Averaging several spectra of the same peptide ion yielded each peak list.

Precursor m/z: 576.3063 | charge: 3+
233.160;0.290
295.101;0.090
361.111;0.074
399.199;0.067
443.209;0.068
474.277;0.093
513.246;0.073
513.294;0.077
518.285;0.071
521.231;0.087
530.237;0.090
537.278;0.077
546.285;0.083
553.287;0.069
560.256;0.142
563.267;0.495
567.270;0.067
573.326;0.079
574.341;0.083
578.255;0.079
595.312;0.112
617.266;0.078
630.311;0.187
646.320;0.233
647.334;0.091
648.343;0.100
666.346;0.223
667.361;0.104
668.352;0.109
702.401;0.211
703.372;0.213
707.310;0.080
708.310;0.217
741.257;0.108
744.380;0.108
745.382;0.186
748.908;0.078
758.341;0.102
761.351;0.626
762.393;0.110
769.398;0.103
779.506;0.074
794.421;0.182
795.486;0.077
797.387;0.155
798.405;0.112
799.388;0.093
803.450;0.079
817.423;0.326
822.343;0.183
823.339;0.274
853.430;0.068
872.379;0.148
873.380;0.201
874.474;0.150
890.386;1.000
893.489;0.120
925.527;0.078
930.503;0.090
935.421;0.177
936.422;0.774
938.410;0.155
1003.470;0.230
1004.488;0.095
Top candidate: TALHTAAMIDDVELVK
Confidence in the match: fairly high
Formula: C75H127N19O25S
Order not shown by the fragments: T1-A6, D11-K16
Fragment matches: 817.42 (y(7)); 666.35 (b(7)); 702.40 (y(6)); 797.39 (b(8)); 595.31 (b(6)); 667.36 (b(7)+i); 769.40 (y(14)-NH3^2); 648.34 (b(7)-H2O); 930.50 (y(8)); 513.25 (b(10)^2); 399.20 (b(8)^2)

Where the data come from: The sample under study is from Zea mays. The experiment used CID for fragmentation.